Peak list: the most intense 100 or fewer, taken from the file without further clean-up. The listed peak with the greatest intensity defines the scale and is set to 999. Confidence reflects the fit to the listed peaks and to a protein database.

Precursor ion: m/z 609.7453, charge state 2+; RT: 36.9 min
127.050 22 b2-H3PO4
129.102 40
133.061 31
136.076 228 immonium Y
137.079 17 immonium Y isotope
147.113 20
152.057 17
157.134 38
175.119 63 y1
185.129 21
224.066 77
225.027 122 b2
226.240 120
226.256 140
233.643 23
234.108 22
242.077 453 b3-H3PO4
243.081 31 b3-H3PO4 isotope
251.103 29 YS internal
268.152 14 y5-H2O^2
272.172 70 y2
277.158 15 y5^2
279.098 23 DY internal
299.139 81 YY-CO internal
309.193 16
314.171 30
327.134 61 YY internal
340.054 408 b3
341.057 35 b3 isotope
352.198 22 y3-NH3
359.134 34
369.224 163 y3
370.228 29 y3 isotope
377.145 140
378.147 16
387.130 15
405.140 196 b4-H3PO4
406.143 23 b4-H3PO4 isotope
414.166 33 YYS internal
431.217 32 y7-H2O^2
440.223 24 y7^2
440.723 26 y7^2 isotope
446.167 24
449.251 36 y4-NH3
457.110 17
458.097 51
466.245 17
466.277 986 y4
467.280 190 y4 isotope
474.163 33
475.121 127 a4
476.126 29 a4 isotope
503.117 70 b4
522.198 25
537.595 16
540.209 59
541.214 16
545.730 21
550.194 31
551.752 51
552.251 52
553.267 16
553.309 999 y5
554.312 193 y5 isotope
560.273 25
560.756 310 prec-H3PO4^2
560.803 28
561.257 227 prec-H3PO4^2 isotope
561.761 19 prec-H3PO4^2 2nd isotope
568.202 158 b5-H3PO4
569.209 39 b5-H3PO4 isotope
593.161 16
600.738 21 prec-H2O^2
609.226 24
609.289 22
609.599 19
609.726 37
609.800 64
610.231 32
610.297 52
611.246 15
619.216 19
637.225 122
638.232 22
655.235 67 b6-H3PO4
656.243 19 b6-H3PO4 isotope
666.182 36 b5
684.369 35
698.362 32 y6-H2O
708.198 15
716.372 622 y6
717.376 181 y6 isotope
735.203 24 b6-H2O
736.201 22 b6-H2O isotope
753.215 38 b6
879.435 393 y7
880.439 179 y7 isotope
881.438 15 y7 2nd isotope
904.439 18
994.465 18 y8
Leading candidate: S[Phospho]GDYYSPPPR
P(correct): 99%
Alternatives: none in contention
Modified residues: phosphorylation on S1; Matched intensity: 80%; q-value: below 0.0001; Observed mass: 1217.476 Da

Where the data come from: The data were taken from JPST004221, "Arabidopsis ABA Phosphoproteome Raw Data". Sampled organism(s): Arabidopsis thaliana. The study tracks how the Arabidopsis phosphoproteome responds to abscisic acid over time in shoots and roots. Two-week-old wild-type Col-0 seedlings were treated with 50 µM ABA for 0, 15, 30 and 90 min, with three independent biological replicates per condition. Recorded for this sample: strain: Col-0; genotype: wild type; material: root; treatment: abscisic acid (ABA); dose: 50 µM; time: 0 min; extract: phosphopeptide enrichment (HAMMOC). Protein digestion was performed with trypsin. The peptide ions were fragmented by HCD; the mass spectrometer was Q Exactive.